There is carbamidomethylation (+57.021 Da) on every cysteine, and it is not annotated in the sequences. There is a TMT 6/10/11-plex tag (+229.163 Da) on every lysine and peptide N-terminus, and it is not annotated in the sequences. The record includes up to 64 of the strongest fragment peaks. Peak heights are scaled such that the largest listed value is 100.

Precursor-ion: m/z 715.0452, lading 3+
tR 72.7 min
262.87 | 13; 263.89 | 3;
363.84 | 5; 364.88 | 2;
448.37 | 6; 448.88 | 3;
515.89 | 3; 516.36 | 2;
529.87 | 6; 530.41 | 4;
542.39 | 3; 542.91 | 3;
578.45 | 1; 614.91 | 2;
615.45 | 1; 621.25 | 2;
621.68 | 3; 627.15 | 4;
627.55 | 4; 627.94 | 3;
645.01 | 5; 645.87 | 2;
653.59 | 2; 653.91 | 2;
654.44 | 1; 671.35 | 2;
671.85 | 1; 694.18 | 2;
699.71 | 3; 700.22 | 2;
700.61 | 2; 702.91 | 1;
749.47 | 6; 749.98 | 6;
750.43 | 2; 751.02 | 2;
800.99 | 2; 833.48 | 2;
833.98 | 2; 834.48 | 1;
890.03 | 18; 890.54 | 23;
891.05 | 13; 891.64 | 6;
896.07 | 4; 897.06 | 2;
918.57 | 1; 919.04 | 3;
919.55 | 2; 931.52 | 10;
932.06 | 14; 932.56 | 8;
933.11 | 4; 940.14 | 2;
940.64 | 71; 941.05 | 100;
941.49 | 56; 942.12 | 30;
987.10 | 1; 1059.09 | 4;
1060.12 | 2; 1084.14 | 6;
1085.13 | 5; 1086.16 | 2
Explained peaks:
m/z 262.87: y2
m/z 363.84: y3
m/z 364.88: y3 13C
m/z 448.37: b6++
m/z 542.39: y9++
m/z 645.01: y6
m/z 645.87: y6 13C
m/z 749.47: b10++
m/z 890.54: b13++
m/z 896.07: b6
m/z 897.06: b6 13C
m/z 931.52: b14-H2O++
m/z 941.05: b14++
m/z 1059.09: b7
m/z 1060.12: b7 13C
m/z 1084.14: y9
m/z 1085.13: y9 13C
Proposed peptides: {"LHEATDYPWRPALTPF": 0.99}
Modified residues: only the fixed ones; Explained intensity: 39%; Backbone bonds with an ion: 5 of 15; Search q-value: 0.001; Species: Homo sapiens; Measured neutral mass: 2142.114 Da; Peptide ends: one end was not made by the enzyme

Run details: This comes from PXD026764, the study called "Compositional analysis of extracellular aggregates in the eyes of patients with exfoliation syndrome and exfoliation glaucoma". The sample was taken from Homo sapiens. The peptides come from proteins digested with trypsin. Acquired on Orbitrap Fusion with CID. Fragment m/z values are accurate only to about 0.5.